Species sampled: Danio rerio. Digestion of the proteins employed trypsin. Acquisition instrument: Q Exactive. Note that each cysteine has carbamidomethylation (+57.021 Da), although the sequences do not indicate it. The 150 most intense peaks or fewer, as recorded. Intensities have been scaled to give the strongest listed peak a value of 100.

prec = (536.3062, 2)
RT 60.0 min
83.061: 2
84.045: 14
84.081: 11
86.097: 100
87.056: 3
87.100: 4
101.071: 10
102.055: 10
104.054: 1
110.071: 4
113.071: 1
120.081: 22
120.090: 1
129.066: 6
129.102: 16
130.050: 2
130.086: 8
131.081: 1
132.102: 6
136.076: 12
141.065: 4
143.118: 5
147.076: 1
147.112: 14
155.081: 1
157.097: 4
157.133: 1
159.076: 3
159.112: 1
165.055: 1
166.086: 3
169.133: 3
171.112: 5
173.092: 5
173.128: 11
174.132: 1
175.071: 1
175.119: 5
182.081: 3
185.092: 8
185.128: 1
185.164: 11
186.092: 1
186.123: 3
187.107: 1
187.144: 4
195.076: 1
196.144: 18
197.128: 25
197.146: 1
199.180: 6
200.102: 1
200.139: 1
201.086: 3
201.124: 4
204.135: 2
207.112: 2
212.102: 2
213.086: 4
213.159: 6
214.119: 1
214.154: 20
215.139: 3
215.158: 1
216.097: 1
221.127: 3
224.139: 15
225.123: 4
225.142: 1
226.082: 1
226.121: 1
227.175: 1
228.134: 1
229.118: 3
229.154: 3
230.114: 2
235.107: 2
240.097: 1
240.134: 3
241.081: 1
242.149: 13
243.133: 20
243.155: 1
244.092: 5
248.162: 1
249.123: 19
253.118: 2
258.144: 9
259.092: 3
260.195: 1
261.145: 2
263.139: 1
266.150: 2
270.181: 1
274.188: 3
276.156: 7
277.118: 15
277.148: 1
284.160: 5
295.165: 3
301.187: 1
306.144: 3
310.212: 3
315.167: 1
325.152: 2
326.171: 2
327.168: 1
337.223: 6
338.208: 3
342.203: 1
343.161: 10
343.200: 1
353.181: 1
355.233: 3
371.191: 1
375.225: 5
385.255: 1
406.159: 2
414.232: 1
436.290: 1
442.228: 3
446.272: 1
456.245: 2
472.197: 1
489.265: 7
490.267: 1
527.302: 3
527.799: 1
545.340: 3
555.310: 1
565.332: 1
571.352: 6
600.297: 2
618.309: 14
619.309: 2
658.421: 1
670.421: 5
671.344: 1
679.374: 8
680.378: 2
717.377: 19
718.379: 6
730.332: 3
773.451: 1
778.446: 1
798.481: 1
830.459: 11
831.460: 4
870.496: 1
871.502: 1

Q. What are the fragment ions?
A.
mz,ion
147.11,y1 +K
276.16,y2 +E
375.23,y3 +V
489.27,y4 +N
618.31,y5 +E
717.38,y6 +V
830.46,y7 +I
242.15,b2 +QL
355.23,b3 +I
129.10,y1-H2O
130.09,y1-NH3
258.14,y2-H2O
600.30,y5-H2O
224.14,b2-H2O
225.12,b2-NH3
337.22,b3-H2O
338.21,b3-NH3
436.29,b4-H2O
565.33,b5-H2O
679.37,b6-H2O
778.45,b7-H2O
101.07,a1
214.15,a2
527.30,p-H2O++
185.16,internal IV-CO
186.12,internal NV-CO
199.18,internal LI-CO
201.12,internal VE-CO
213.16,internal IV
214.12,internal NV
216.10,internal EN-CO
226.08,internal EN-H2O
227.18,internal LI
229.12,internal VE
244.09,internal EN
325.15,internal VEN-H2O
342.20,internal IVE
343.16,internal VEN
442.23,internal VENV
456.25,internal IVEN
84.05,Imm-E-H2O
84.08,Imm-K-NH3
86.10,Imm-L/I
87.06,Imm-N
102.06,Imm-E
87.10,Imm-L/I iso1
215.16,a2 iso1
225.14,b2-H2O iso1
243.16,b2 iso1
490.27,y4 iso1
527.80,p-H2O++ iso1
619.31,y5 iso1
680.38,b6-H2O iso1
718.38,y6 iso1
831.46,y7 iso1

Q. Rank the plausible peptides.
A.
1) QLIVENVEK, 99%

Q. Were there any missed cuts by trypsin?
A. Zero missed sites.

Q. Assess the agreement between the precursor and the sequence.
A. Compared with the calculated m/z (536.3059), the error amounts to +0.6 ppm.

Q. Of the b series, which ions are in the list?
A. b2 and b3.

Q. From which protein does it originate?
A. Obscurin isoform X1 (obscnb, A0AC58ISB4), residues 1068 to 1076.